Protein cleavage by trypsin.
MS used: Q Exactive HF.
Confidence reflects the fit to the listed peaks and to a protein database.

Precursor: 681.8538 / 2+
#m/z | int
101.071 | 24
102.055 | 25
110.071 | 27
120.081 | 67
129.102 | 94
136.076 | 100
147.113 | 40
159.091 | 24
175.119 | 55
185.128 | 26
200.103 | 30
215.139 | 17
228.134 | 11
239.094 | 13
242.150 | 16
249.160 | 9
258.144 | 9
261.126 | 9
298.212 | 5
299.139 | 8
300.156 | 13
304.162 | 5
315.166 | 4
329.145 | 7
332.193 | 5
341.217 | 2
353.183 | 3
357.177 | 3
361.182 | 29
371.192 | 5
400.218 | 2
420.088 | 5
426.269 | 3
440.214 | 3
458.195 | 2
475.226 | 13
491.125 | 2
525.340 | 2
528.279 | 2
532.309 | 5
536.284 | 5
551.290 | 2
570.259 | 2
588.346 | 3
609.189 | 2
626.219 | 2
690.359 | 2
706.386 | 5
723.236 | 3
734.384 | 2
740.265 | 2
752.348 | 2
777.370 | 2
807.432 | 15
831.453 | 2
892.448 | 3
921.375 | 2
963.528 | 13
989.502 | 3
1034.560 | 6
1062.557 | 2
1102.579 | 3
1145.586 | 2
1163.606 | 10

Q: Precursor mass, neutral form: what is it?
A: 1361.693 Da, i.e. (m/z − 1.00728) × 2.

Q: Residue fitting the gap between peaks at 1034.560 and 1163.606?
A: Between the peaks lies a gap of 129.046, matching glutamate (E), for which the residue mass is 129.043.

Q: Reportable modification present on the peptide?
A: None to report.

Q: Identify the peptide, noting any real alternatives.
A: AQEAGVTAVVFDR
Certainty: 99%
Other possibilities: nothing close

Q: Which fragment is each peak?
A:
120.081	imm F
175.119	y1
200.103	b2
102.055	imm E
101.071	imm Q
807.432	y7
963.528	y9
228.134	internal AGV
1163.606	y11
258.144	internal GVT
329.145	b3
1034.560	y10
536.284	y4
706.386	y6
357.177	internal EAGV
1145.586	y11-H2O

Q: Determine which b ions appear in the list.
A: b2 and b3.

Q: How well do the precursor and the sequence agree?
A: Calculated m/z: 681.8542; error: -0.6 ppm.